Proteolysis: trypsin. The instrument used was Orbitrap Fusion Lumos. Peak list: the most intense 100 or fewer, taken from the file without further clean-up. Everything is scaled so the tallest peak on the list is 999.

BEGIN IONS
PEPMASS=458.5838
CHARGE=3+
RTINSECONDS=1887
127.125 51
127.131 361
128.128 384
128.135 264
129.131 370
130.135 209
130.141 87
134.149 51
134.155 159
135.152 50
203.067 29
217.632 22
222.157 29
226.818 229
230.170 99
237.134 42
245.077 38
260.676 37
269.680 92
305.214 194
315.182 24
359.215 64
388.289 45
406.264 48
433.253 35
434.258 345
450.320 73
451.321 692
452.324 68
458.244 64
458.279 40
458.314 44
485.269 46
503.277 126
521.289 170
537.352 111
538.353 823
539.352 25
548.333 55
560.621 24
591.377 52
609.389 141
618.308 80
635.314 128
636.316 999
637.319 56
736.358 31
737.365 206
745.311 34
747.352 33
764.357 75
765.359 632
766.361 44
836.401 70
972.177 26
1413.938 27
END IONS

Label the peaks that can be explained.
451.32 -> y1 +K[TMTpro]; 538.35 -> y2 +S; 269.68 -> y2++; 609.39 -> y3 +A; 434.26 -> b1 +[TMTpro]-E; 521.29 -> b2 +S; 636.32 -> b3 +D; 765.36 -> b4 +E; 836.40 -> b5 +A; 260.68 -> y2-H2O++; 591.38 -> y3-H2O; 503.28 -> b2-H2O; 618.31 -> b3-H2O; 747.35 -> b4-H2O; 406.26 -> a1; 737.37 -> a4; 203.07 -> SD internal; 245.08 -> DE internal; 305.21 -> intact tag; 127.13 -> reporter ion; 127.13 -> reporter ion; 128.13 -> reporter ion; 128.14 -> reporter ion; 129.13 -> reporter ion; 130.14 -> reporter ion; 130.14 -> reporter ion; 134.15 -> reporter ion; 134.16 -> reporter ion; 135.15 -> reporter ion; 452.32 -> y1 isotope; 539.35 -> y2 isotope; 637.32 -> b3 isotope; 766.36 -> b4 isotope

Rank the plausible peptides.
[TMTpro]-ESDEASK[TMTpro]
Match probability: 99%
Other candidates: -